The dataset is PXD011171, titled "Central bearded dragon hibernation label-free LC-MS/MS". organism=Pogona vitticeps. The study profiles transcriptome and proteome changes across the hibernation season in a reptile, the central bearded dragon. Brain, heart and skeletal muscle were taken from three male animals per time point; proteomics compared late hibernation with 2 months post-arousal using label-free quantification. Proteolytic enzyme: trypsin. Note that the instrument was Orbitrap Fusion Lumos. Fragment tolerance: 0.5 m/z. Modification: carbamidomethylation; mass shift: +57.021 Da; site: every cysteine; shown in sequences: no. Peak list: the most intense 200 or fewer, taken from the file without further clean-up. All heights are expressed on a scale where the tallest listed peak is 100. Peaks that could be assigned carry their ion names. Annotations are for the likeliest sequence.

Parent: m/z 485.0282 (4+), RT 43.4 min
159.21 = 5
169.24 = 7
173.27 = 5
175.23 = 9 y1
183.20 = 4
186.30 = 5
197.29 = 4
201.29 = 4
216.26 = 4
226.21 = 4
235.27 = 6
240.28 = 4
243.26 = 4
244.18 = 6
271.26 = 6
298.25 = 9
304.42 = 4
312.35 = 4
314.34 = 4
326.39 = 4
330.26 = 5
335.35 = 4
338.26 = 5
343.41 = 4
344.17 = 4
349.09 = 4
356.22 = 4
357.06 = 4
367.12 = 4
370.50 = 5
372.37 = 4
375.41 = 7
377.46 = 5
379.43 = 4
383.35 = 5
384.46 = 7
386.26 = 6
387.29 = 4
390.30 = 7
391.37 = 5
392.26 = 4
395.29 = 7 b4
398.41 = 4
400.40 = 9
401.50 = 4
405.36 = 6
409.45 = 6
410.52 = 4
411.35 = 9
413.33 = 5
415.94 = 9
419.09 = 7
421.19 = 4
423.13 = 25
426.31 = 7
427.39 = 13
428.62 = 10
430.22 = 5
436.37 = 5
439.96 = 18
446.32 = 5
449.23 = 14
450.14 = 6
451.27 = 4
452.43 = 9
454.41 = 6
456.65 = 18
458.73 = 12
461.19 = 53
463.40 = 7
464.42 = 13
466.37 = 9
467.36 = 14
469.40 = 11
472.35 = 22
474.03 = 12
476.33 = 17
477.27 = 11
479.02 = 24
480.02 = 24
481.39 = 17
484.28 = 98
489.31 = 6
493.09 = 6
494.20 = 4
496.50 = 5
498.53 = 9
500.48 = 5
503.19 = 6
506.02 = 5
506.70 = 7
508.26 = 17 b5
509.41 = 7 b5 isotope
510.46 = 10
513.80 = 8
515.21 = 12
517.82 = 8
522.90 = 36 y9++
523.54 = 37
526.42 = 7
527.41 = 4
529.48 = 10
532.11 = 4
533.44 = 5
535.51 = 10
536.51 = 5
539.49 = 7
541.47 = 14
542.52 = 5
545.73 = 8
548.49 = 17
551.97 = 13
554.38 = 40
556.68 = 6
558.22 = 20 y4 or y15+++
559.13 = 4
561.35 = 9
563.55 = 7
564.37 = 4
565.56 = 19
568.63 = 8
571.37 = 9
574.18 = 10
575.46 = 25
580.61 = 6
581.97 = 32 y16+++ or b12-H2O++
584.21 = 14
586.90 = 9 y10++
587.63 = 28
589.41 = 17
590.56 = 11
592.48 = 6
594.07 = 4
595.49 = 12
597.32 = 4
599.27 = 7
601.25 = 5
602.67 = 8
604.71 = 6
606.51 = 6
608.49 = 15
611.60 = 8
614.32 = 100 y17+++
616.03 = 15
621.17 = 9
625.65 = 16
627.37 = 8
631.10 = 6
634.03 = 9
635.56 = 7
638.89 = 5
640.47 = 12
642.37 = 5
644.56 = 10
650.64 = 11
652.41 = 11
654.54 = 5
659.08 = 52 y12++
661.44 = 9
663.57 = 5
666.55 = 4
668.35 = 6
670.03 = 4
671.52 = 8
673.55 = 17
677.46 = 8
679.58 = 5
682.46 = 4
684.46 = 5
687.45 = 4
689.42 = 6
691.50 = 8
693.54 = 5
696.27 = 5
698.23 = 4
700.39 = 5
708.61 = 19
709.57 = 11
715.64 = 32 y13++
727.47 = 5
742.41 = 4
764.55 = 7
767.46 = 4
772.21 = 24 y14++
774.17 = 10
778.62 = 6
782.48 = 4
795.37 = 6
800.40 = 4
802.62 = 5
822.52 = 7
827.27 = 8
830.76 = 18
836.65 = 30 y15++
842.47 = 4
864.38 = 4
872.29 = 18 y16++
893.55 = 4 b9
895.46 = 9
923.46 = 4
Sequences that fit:
1. PPAEILSGKTVSAQVRQR [confident]
Modifications: none; Precursor error: -0.9 ppm; Share of listed intensity explained: 19%; Cleavages seen: 9 of 17; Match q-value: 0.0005; Protein match: C-1-tetrahydrofolate synthase, cytoplasmic (MTHFD1, A0ABM5FBW5); Position in protein: 2-19; Species: Pogona vitticeps